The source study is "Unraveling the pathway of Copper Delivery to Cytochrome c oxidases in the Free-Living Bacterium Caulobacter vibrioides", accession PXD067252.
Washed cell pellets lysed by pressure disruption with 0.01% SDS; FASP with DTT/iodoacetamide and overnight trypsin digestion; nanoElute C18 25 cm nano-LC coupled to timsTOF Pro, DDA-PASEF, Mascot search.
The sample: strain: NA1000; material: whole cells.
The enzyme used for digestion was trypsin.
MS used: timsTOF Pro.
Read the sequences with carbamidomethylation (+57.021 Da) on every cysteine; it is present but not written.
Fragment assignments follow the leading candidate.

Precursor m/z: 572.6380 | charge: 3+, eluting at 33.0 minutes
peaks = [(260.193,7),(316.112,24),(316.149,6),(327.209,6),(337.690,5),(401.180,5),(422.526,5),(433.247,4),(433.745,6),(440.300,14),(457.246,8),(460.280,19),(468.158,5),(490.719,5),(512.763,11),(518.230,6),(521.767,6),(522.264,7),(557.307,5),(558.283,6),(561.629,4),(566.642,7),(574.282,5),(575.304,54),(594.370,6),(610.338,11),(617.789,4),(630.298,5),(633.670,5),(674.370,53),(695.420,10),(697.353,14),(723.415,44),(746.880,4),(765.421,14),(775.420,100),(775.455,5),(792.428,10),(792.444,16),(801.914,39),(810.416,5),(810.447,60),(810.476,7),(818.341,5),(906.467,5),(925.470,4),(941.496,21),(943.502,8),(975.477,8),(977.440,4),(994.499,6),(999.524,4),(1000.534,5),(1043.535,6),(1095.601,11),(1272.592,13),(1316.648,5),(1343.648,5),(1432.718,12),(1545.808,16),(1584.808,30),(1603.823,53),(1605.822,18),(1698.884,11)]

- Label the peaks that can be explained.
  m/z 260.193: y2
m/z 460.280: y4
m/z 575.304: y5
m/z 674.370: y6
m/z 337.690: y6(2+)
m/z 775.420: y7
m/z 906.467: y8
m/z 1432.718: y13
m/z 1545.808: y14
m/z 801.914: y15(2+)
m/z 440.300: b4
m/z 594.370: b6
m/z 723.415: b7
m/z 810.447: b8
m/z 941.496: b9
m/z 521.767: b10(2+)
m/z 558.283: y5-NH3
m/z 975.477: y9-H2O
m/z 630.298: y12-NH3(2+)
m/z 1584.808: y15-H2O
m/z 792.444: b8-H2O
m/z 512.763: b10-H2O(2+)
m/z 695.420: a7
m/z 566.642: prec-H2O(3+)
m/z 316.112: int DEA
m/z 316.149: int TVD
m/z 522.264: b10(2+) iso1

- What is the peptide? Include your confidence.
  IGLRPGESMTVDEAIK - almost certain

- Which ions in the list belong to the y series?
  y2, y4, y5, y6, y7, y8, y13, y14 and y15.